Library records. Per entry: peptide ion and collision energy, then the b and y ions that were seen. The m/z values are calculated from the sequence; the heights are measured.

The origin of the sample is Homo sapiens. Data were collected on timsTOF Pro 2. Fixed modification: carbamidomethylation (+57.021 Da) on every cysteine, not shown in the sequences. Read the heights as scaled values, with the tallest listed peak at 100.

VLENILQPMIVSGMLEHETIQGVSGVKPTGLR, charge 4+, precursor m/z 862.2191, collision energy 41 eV
> 342.202;43% b3+
> 446.272;28% y4+
> 456.245;100% b4+
> 457.775;40% y9++
> 507.309;26% y10++
> 535.819;34% y11++
> 543.325;51% y5+
> 569.329;26% b5+
> 682.413;62% b6+
> 810.472;46% b7+
> 827.510;83% y8+
> 839.965;42% y16++
> 904.487;23% y17++
> 914.542;75% y9+
> 961.029;35% y18++
> 1055.060;23% y20++
> 1070.632;95% y11+
> 1098.576;47% y21++
> 1148.110;11% y22++
> 1204.652;86% y23++
> 1270.172;11% y24++
> 1310.180;32% b24++
> 1318.699;22% y25++
> 1412.822;11% y14+
> 1439.270;42% y27++

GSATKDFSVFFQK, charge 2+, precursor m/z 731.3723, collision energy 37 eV
> 275.171;69% y2+
> 317.146;94% b4+
> 422.240;19% y3+
> 560.267;100% b6+
> 569.308;69% y4+
> 707.336;35% b7+
> 755.409;18% y6+
> 794.368;34% b8+
> 893.436;34% b9+
> 902.477;18% y7+
> 1017.504;52% y8+
> 1040.505;24% b10+
> 1145.599;35% y9+
> 1187.573;42% b11+
> 1246.647;50% y10+
> 1317.684;16% y11+

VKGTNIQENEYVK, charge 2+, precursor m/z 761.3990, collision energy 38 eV
> 285.192;47% b3+
> 386.240;43% b4+
> 409.245;19% y3+
> 500.283;100% b5+
> 538.287;10% y4+
> 613.367;34% b6+
> 652.330;41% y5+
> 741.425;14% b7+
> 781.373;21% y6+
> 909.431;28% y7+
> 1022.515;22% y8+
> 1113.553;57% b10+
> 1136.558;27% y9+
> 1237.606;23% y10+
> 1276.617;11% b11+
> 1294.627;52% y11+

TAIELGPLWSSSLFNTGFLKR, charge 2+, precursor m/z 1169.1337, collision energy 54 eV
> 415.219;100% b4+
> 682.377;19% b7+
> 982.547;66% y8+
> 1095.631;40% y9+
> 1269.695;19% y11+
> 1356.727;66% y12+
> 1542.806;23% y13+